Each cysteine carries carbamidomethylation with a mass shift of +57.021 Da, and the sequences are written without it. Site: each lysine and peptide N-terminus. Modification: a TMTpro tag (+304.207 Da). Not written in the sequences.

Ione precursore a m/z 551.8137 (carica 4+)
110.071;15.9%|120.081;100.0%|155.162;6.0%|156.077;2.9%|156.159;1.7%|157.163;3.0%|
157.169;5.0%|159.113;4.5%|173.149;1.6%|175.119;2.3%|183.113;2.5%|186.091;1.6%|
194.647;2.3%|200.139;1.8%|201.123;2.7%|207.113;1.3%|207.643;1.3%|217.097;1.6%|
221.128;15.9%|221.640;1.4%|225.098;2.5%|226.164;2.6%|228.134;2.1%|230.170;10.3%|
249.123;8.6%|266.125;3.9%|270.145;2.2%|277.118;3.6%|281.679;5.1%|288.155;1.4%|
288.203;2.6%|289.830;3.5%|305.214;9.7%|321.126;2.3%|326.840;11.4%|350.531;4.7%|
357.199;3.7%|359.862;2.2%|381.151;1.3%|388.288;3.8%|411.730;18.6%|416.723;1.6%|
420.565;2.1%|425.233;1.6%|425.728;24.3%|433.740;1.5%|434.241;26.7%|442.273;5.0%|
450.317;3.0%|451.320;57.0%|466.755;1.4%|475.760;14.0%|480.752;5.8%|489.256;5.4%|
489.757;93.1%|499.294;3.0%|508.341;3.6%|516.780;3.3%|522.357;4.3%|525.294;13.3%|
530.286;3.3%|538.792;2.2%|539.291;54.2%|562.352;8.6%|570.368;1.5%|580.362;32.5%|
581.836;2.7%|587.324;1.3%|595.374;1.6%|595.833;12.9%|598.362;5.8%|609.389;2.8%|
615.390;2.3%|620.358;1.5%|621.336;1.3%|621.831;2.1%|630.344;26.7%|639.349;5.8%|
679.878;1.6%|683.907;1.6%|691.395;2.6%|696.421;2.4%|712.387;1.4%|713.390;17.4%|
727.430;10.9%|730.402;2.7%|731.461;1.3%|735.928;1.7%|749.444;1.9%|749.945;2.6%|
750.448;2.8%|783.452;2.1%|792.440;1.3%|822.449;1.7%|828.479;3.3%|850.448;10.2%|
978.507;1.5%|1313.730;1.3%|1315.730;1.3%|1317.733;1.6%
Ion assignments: 451.320 is y1+ +K, 226.164 is y1++, 580.362 is y2+ +E, 727.430 is y3+ +F, 828.479 is y4+ +T, 442.273 is b1+ +H, 221.640 is b1++, 499.294 is b2+ +G, 598.362 is b3+ +V, 713.390 is b4+ +D, 357.199 is b4++, 850.448 is b5+ +H, 425.728 is b5++, 978.507 is b6+ +Q, 489.757 is b6++, 326.840 is b6+++, 539.291 is b7++ +V, 359.862 is b7+++, 595.833 is b8++ +I, 639.349 is b9++ +S, 562.352 is y2-H2O+, 281.679 is y2-H2O++, 416.723 is b5-H2O++, 480.752 is b6-H2O++, 530.286 is b7-H2O++, 587.324 is b8-NH3++, 630.344 is b9-H2O++, 679.878 is b10-H2O++, 730.402 is b11-H2O++, 570.368 is a3+, 822.449 is a5+, 183.113 is internal IS-H2O, 200.139 is internal QV-CO, 201.123 is internal IS, 221.128 is internal TF-CO, 228.134 is internal QV, 249.123 is internal TF, 266.125 is internal HQ, 270.145 is internal SVT-H2O, 277.118 is internal FE, 288.155 is internal SVT, 381.151 is internal DHQ, 110.071 is H immonium, 120.081 is F immonium, 305.214 is intact tag
Possible peptides:
1. HGVDHQVISVTFEK (99%)
Chemical formula: C87[13C]14H160N22[15N]4O28 | Calculated monoisotopic mass: 2203.2246 Da | Mass error: +0.5 ppm | Bond coverage: 13 of 13 | Source protein: Spliceosome associated factor 3, U4/U6 recycling protein (SART3, Q15020) | Location: 392-405 | Stretches of unproven order: none

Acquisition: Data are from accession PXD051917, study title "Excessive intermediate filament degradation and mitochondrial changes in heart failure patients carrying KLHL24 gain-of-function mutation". Origin (species): Homo sapiens. Peptides were generated by digestion with trypsin. Recorded with HCD fragmentation (instrument: Orbitrap Exploris 480).